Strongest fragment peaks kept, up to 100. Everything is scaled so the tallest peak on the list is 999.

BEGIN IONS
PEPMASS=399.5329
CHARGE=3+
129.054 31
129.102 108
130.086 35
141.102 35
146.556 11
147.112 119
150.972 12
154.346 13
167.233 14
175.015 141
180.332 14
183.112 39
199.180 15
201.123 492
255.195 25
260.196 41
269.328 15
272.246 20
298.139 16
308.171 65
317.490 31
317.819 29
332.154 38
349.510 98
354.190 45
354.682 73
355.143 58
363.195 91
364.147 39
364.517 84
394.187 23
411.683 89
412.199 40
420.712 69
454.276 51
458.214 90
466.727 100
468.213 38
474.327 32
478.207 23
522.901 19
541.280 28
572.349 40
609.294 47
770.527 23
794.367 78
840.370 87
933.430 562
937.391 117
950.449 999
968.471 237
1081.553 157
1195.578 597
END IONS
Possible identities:
- DIQDISLNLK and a calcium ion in place of two protons (+37.947 Da), position not fixed by the fragments - highly likely, 90%
From protein: Sucrose-phosphate synthase 1 (SPS1, Q94BT0)
Protein positions: 695-704
Measured neutral mass: 1195.577 Da
Peak assignments:
201.123 a2
968.471 y8
1081.553 y9
147.112 y1
937.391 b8
129.102 y1-H2O
420.712 y7++
260.196 y2
412.199 y7-NH3++
130.086 y1-NH3
541.280 y9++

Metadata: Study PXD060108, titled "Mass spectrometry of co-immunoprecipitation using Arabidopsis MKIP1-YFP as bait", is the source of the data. Sample species: Arabidopsis thaliana. Recorded for this sample: strain: Col-0; extract: anti-YFP co-immunoprecipitate. Enzyme used for proteolysis: trypsin. Acquisition was done on Q Exactive. Multiply charged fragments may be listed at their singly charged m/z, since the data were charge-deconvoluted.